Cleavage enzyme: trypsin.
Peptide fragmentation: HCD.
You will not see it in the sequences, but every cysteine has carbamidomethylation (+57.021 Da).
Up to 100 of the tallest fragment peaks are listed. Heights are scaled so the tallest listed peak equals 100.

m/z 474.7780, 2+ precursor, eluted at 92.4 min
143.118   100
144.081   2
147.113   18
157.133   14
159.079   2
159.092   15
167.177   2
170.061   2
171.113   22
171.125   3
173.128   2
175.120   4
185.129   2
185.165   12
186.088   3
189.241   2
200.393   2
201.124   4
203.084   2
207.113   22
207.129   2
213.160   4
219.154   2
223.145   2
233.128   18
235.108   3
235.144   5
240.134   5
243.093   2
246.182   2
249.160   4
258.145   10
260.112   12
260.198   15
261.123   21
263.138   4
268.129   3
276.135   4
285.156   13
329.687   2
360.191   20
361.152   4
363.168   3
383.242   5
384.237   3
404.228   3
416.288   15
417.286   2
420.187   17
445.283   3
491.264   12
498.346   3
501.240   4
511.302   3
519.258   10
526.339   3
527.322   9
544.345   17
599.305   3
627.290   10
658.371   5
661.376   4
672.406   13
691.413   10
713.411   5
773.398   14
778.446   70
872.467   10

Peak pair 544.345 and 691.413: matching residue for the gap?
Observed 147.068, residue mass 147.068, matched to phenylalanine (F).

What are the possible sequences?
GISFQGVIK [99%]

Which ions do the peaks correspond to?
147.113 (y1); 260.198 (y2); 416.288 (y4); 544.345 (y5); 691.413 (y6); 778.446 (y7); 171.113 (b2); 258.145 (b3); 527.322 (y5-17); 240.134 (b3-18); 143.118 (a2); 173.128 (internal-IS-28); 185.165 (internal-VI-28); 186.088 (internal-QG); 201.124 (internal-IS); 207.113 (internal-SF-28); 213.160 (internal-VI); 235.108 (internal-SF); 276.135 (internal-FQ); 285.156 (internal-QGV); 363.168 (internal-SFQ); 420.187 (internal-SFQG)